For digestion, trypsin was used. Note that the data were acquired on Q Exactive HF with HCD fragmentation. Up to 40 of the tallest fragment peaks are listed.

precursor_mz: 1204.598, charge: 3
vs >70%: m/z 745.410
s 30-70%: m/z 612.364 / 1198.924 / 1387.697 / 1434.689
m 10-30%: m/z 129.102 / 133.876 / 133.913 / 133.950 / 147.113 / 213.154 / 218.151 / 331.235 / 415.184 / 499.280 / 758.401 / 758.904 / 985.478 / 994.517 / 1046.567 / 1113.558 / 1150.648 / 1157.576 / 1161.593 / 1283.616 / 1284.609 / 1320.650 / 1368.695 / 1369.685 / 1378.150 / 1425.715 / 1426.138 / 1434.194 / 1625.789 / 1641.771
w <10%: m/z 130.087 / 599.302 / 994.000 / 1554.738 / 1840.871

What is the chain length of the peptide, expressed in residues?
Length: 32 residues.

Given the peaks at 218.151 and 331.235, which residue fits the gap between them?
Measured gap 113.084 versus residue mass 113.084: a match to leucine or isoleucine (L/I).

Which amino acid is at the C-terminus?
Lysine, symbol K.

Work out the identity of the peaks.
147.113,y_1
218.151,y_2
331.235,y_3
745.410,y_7
1046.567,y_10
1161.593,y_11
1387.697,y_13
758.401,y_14^2
994.000,y_18^2
499.280,b_4
612.364,b_5
994.517,b_9
1157.576,b_10
1320.650,b_11
1554.738,b_13
1625.789,b_14
1840.871,b_16
1283.616,b_22^2
1434.194,b_25^2
129.102,y_1-18
130.087,y_1-17
1369.685,y_13-18
985.478,y_18-17^2
1198.924,p-17^3
415.184,int PSTE
599.302,int PSTELA
758.904,y_14^2 M+1
1434.689,b_25^2 M+1

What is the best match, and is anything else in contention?
RGWVLGPNNYYSFASQQQKPEDSTIPSTELAK
Probability: 0.99

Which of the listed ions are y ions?
y1, y2, y3, y7, y10, y11, y13, y14 and y18.